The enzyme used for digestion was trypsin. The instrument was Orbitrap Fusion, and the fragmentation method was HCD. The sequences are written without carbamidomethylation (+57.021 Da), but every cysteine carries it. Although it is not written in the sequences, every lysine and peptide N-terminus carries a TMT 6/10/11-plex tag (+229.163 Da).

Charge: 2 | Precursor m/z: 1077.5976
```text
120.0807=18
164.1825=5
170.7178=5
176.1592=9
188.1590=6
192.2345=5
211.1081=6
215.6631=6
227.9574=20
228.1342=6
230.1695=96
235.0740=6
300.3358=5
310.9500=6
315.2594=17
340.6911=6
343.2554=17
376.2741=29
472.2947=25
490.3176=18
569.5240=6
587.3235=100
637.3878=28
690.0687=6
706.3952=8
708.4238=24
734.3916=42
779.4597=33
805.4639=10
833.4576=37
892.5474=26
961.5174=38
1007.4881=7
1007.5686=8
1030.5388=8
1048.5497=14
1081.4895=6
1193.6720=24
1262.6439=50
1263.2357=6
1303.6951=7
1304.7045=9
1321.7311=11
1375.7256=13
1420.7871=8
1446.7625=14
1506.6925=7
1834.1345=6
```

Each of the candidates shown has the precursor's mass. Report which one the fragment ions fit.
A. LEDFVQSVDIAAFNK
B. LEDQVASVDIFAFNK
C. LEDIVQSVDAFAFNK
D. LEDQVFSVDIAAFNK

Option A, LEDFVQSVDIAAFNK. Matched fragment ions of the b and y series: 20 for A, 8 for B, 8 for C and 16 for D.

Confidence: very strong, 99%
Assignments: {"120.0807": "F immonium", "228.1342": "VQ internal", "230.1695": "cleaved tag", "315.2594": "a1", "343.2554": "b1", "376.2741": "y1", "472.2947": "b2", "490.3176": "y2", "587.3235": "b3", "637.3878": "y3", "706.3952": "a4", "708.4238": "y4", "734.3916": "b4", "779.4597": "y5", "805.4639": "a5", "833.4576": "b5", "892.5474": "y6", "961.5174": "b6", "1007.5686": "y7", "1030.5388": "b7-H2O", "1048.5497": "b7", "1193.6720": "y9", "1262.6439": "b9", "1304.7045": "y10-NH3", "1321.7311": "y10", "1375.7256": "b10", "1420.7871": "y11", "1446.7625": "b11"}